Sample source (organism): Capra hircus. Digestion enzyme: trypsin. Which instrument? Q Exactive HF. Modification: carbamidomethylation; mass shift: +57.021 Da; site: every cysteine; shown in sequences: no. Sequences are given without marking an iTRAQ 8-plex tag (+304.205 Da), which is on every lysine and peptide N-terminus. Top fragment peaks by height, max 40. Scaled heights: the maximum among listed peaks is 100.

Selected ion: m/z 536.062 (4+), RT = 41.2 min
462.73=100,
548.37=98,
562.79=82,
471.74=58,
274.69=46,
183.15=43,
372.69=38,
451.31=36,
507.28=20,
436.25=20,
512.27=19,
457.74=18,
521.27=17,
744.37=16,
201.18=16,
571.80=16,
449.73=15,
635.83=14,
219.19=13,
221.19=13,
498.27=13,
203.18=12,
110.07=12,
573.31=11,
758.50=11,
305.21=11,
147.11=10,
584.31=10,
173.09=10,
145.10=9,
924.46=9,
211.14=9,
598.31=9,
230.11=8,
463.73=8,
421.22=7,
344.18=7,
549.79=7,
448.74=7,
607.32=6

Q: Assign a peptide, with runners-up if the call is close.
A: MHGGGPTVTAGLPLPK 0.99

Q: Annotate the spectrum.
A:
462.73  b7-H2O++
548.37  y2
562.79  b9-H2O++
471.74  b7++
274.69  y2++
183.15  int. LP-CO
372.69  b5++
451.31  y1
436.25  b1
512.27  b8-H2O++
521.27  b8++
744.37  b5
571.80  b9++
635.83  b11++
110.07  Imm-H
573.31  b2
758.50  y4
305.21  cleaved tag
173.09  int. TA
924.46  b7-H2O
211.14  int. LP
598.31  b10-H2O++
230.11  int. TAG
421.22  b6++
344.18  b4++
607.32  b10++

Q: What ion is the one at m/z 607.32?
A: m/z 607.32 is due to b10++, that is, the first 10 residues (MHGGGPTVTA), charge 2+.

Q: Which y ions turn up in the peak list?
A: y1, y2 and y4.